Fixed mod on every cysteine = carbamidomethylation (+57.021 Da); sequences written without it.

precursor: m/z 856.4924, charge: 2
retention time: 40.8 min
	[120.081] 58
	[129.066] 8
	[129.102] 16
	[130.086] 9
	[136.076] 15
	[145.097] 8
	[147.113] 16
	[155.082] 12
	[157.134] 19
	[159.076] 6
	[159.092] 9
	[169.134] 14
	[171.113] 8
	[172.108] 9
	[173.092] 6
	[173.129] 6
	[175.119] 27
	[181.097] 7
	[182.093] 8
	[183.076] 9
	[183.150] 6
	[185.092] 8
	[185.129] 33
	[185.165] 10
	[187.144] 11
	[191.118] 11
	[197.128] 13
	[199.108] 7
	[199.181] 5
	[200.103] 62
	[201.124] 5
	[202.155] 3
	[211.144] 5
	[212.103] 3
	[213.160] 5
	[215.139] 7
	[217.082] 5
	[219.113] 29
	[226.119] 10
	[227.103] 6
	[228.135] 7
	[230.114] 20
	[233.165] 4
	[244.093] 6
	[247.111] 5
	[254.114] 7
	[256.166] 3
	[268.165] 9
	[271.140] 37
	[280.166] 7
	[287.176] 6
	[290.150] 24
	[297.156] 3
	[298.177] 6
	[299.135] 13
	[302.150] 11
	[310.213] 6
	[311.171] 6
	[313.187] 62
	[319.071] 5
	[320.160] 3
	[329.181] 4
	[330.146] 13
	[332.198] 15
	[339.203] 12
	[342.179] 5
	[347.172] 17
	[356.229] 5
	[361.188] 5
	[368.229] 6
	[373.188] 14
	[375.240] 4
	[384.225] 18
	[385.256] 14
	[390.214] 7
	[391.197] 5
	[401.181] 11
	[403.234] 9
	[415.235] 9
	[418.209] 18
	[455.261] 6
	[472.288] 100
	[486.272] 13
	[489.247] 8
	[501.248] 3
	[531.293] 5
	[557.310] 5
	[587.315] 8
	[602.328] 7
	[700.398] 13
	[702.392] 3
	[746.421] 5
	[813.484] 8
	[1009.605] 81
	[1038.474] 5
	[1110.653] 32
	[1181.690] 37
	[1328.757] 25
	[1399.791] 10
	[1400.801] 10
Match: IAQAFATPVIIDSPLR - 99%
Modified residues: none; Molecular formula: C79H130N20O22; Intensity explained: 70%; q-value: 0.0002; Precursor neutral mass: 1710.970 Da; Order taken from the database: I1-A2, P8-V9, P14-L15
Peak annotations:
* 120.081 = imm F
* 145.097 = AT-CO internal
* 155.082 = AT-H2O internal
* 157.134 = a2
* 169.134 = PV-CO internal
* 171.113 = TP-CO internal
* 172.108 = AQ-CO internal
* 173.092 = AT internal
* 175.119 = y1
* 181.097 = TP-H2O internal
* 183.150 = PL-CO internal
* 185.092 = SP internal
* 185.129 = b2
* 185.165 = VI-CO internal
* 191.118 = AF-CO internal
* 197.128 = PV internal
* 199.108 = TP internal
* 200.103 = AQ internal
* 211.144 = PL internal
* 213.160 = VI internal
* 219.113 = AF internal
* 271.140 = AQA internal
* 280.166 = TPV-H2O internal
* 290.150 = AFA internal
* 298.177 = TPV internal
* 302.150 = FAT-H2O internal
* 310.213 = PVI internal
* 313.187 = b3
* 320.160 = FAT internal
* 347.172 = QAF internal
* 356.229 = a4
* 368.229 = y3-NH3
* 384.225 = b4
* 385.256 = y3
* 391.197 = AFAT internal
* 418.209 = AQAF internal
* 455.261 = y4-NH3
* 472.288 = y4
* 531.293 = b5
* 587.315 = y5
* 602.328 = b6
* 700.398 = y6
* 813.484 = y7
* 1009.605 = y9
* 1110.653 = y10
* 1181.690 = y11
* 1328.757 = y12
* 1399.791 = y13
* 1400.801 = y13 iso1

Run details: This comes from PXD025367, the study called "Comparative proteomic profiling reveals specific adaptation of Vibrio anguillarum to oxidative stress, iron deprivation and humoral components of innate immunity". Sample origin: Vibrio anguillarum. Cultures in LB with 2% salt (LBs20) at 25°C harvested at several OD600 values or grown in M9va with salmon serum; pellet and secretome separated, bead homogenization, TCA precipitation, trypsin digestion, nanoLC-MS/MS on Ultimate 3000 with Q Exactive. Enzyme used for proteolysis: trypsin. The peptide ions were fragmented by HCD; the mass spectrometer was Q Exactive.